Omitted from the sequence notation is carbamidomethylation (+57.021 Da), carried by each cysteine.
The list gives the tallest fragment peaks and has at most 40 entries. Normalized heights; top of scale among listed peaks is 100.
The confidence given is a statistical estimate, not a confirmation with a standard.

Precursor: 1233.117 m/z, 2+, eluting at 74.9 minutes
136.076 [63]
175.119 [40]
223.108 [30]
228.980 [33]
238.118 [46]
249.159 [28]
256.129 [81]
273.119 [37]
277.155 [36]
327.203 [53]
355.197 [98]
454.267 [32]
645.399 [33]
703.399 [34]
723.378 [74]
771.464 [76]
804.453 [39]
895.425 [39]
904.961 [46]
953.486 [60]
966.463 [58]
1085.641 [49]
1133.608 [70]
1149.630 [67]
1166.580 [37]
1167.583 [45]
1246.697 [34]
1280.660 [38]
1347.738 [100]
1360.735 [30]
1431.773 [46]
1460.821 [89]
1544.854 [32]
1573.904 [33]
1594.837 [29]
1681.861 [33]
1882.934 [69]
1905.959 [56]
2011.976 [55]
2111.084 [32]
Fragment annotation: -
Candidate: not identified

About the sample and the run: The sample: organism: Metallosphaera javensis; material: whole cells; treatment: none (host monoculture). The protease used was trypsin. The mass spectrometer used was Orbitrap Exploris 480, with HCD as the fragmentation method.